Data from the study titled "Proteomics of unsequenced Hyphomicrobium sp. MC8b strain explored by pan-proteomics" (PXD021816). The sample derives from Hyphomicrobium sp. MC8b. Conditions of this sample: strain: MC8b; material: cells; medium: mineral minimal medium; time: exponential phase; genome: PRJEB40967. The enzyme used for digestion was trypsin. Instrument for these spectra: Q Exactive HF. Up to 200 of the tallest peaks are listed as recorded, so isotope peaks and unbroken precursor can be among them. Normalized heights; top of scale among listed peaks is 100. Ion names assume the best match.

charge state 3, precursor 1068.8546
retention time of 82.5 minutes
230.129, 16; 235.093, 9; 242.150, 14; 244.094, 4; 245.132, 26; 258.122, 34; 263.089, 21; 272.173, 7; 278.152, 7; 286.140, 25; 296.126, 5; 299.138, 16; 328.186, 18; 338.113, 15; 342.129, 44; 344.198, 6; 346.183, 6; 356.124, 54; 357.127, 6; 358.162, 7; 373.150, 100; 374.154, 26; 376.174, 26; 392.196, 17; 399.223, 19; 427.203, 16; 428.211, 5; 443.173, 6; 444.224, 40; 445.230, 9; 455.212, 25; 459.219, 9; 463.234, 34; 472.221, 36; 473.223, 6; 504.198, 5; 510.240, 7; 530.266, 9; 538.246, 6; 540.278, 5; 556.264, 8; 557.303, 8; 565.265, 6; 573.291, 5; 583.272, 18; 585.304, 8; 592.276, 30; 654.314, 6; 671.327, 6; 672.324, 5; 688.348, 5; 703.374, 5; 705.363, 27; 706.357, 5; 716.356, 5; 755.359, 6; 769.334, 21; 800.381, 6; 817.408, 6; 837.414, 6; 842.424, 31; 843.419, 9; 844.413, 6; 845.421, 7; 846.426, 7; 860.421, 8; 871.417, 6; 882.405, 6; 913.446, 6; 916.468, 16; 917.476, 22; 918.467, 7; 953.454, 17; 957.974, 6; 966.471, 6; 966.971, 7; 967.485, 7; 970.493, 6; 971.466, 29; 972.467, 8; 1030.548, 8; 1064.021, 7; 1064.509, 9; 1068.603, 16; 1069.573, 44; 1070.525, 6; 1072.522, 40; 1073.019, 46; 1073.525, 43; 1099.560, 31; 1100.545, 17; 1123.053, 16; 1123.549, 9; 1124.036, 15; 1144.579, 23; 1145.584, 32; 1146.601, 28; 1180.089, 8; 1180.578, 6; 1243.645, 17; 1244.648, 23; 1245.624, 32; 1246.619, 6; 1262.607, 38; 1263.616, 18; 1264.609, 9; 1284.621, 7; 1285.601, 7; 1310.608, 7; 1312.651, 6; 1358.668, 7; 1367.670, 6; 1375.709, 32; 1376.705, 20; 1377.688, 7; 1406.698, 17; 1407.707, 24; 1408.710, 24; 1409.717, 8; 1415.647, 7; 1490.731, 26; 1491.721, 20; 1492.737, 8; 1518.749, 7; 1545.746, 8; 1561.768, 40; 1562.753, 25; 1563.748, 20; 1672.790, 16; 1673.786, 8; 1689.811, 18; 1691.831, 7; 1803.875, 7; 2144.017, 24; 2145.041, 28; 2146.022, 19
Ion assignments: 278.152 (y2); 392.196 (y3); 245.132 (y4++); 842.424 (y7); 971.466 (y8); 1099.560 (y9); 1262.607 (y10); 1375.709 (y11); 688.348 (y11++); 1490.731 (y12); 1561.768 (y13); 1689.811 (y14); 845.421 (y14++); 966.471 (y16++); 2144.017 (y18); 1072.522 (y18++); 1123.053 (y19++); 1310.608 (y22++); 258.122 (b2); 373.150 (b3); 472.221 (b4); 585.304 (b5); 716.356 (b6); 1358.668 (b23++); 953.454 (y8-H2O); 1672.790 (y14-NH3); 957.974 (y16-NH3++); 1064.021 (y18-NH3++); 1407.707 (y24-H2O++); 1285.601 (b22-NH3++); 230.129 (a2); 444.224 (a4); 235.093 (int MM-CO); 242.150 (int LQ); 263.089 (int MM); 286.140 (int ADV); 328.186 (int DVI); 342.129 (int PDE); 346.183 (int MLT); 358.162 (int DEL); 376.174 (int IMM); 399.223 (int ADVI); 583.272 (int PDELQ); 654.314 (int PDELQA); 374.154 (b3 13C); 445.230 (a4 13C); 473.223 (b4 13C); 966.971 (y16++ 13C); 972.467 (y8 13C); 1073.019 (y18++ 13C); 1073.525 (y18++ 13C2); 1123.549 (y19++ 13C); 1263.616 (y10 13C); 1264.609 (y10 13C2); 1376.705 (y11 13C); 1673.786 (y14-NH3 13C)
Putative peptide: WADVIMMLTPDELQADIYKEQ[Ammonia-loss]LEPNMK
ID confidence: 55%
Lower-ranked matches: WADVIMMLTPDELQADIYKEQLEPN[Ammonia-loss]MK (15%)